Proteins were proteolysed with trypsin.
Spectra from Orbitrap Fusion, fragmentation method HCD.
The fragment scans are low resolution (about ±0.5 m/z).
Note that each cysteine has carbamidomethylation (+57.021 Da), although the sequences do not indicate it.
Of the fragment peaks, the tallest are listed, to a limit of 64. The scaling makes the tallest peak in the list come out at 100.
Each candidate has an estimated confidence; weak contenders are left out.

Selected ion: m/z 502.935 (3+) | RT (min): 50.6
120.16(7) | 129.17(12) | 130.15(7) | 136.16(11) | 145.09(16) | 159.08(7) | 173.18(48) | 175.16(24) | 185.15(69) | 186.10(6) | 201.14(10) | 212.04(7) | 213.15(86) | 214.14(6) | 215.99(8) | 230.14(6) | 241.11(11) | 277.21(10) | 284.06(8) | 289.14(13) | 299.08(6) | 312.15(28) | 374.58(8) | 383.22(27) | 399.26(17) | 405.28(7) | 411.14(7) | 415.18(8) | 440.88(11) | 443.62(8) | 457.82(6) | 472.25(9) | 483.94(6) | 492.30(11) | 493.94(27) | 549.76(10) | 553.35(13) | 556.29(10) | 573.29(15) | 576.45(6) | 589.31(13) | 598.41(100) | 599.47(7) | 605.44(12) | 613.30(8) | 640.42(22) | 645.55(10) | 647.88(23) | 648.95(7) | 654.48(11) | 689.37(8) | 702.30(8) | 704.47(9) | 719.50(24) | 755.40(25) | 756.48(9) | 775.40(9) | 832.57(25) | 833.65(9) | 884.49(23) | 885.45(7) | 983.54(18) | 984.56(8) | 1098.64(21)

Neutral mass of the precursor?
It is 1505.783 Da, since (m/z − 1.00728) × 3 gives that value.

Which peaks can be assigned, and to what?
* 175.16 = y1
* 185.15 = a2
* 213.15 = b2
* 277.21 = y5²⁺
* 383.22 = y3
* 492.30 = y9²⁺
* 549.76 = y10²⁺
* 553.35 = y5
* 589.31 = b12-H2O²⁺ or y11-H2O²⁺
* 598.41 = y11²⁺ or b12²⁺
* 605.44 = b6-H2O
* 640.42 = y6
* 647.88 = y12²⁺
* 704.47 = y13²⁺
* 755.40 = y7
* 756.48 = y7+i
* 884.49 = y8
* 885.45 = y8+i
* 983.54 = y9
* 984.56 = y9+i
* 1098.64 = y10

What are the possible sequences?
VIVPDVEDSGLAHR, near certain, 99%

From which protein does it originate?
Putative sensor histidine kinase with multiple PAS and GAF domains (Modular protein) (TK0001_4745, A0A2N9AVQ9), residues 393 to 406.

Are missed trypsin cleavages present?
Zero.

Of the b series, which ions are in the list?
b2.